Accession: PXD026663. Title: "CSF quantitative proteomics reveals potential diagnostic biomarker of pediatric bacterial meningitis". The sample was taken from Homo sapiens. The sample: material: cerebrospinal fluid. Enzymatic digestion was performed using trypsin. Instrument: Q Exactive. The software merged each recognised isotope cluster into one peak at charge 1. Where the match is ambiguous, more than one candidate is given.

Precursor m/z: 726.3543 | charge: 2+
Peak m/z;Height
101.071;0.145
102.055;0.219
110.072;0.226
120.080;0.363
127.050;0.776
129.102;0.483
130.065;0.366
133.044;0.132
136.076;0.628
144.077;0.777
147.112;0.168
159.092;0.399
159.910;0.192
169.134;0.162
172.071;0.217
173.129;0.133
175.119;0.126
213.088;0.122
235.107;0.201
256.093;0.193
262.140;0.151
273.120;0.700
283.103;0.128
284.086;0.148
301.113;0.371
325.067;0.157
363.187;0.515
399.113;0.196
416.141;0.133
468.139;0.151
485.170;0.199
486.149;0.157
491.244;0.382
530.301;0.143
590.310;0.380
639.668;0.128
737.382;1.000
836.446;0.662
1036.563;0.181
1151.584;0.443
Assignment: NE[+57.0215]DSLVFVQTDK (confidence 55%); else [+57.0215]-NEDSLVFVQTDK (confidence 15%)
The doubt is over which residue is modified.
Fragment assignments under the best match: immonium Q 101.07 | immonium F 120.08 | y1-H2O 129.10 | y1 147.11 | y2 262.14 | a2 273.12 | b2-H2O 283.10 | b2-NH3 284.09 | b2 301.11 | y3 363.19 | b3-NH3 399.11 | b3 416.14 | b4-NH3 486.15 | y4 491.24 | y5 590.31 | y6 737.38 | y7 836.45 | y9 1036.56 | y10 1151.58